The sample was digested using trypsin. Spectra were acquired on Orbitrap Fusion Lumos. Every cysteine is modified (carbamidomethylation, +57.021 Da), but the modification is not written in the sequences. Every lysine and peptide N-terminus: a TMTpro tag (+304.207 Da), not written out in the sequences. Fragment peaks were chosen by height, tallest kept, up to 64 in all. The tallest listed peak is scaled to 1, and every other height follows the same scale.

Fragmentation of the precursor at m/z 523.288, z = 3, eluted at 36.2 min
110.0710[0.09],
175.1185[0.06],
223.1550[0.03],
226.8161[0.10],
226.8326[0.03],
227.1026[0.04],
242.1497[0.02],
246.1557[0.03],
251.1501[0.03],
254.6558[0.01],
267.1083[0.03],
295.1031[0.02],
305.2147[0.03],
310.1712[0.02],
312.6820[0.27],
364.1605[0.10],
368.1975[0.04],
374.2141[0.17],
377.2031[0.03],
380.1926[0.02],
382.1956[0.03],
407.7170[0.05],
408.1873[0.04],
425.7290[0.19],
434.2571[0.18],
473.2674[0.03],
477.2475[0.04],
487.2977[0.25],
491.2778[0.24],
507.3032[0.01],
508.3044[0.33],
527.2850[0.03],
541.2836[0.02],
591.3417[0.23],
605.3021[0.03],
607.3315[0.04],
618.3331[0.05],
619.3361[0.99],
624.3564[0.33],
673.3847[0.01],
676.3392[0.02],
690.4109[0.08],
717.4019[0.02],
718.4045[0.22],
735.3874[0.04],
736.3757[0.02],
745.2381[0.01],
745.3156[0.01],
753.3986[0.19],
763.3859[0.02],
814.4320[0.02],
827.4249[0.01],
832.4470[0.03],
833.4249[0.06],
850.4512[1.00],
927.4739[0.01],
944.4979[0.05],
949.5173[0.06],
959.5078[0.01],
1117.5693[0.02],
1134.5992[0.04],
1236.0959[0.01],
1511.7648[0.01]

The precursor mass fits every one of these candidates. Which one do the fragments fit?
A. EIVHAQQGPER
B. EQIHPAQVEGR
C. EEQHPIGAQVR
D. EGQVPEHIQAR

D, peptide EGQVPEHIQAR. The b and y ions that match come to 3 for A, 3 for B, 3 for C and 18 for D.

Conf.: 0.99
Labelled peaks: y1+ at 175.1185, y2+ at 246.1557, y3+ at 374.2141, y4+ at 487.2977, y5+ at 624.3564, y5++ at 312.6820, y6+ at 753.3986, y6++ at 377.2031, y7+ at 850.4512, y7++ at 425.7290, y8+ at 949.5173, y10+ at 1134.5992, b1+ at 434.2571, b2+ at 491.2778, b3+ at 619.3361, b4+ at 718.4045, b6+ at 944.4979, b7++ at 541.2836, y5-NH3+ at 607.3315, y6-H2O+ at 735.3874, y6-NH3+ at 736.3757, y6-H2O++ at 368.1975, y7-H2O+ at 832.4470, y7-NH3+ at 833.4249, y10-NH3+ at 1117.5693, b2-H2O+ at 473.2674, b6-NH3+ at 927.4739, a3+ at 591.3417, a4+ at 690.4109, int HI-CO at 223.1550, int PE at 227.1026, int IQ at 242.1497, int HI at 251.1501, int EH at 267.1083, int PEH at 364.1605, int EHI at 380.1926, int PEHI at 477.2475, int PEHIQ at 605.3021, int PEHIQA at 676.3392, immonium H at 110.0710, intact tag at 305.2147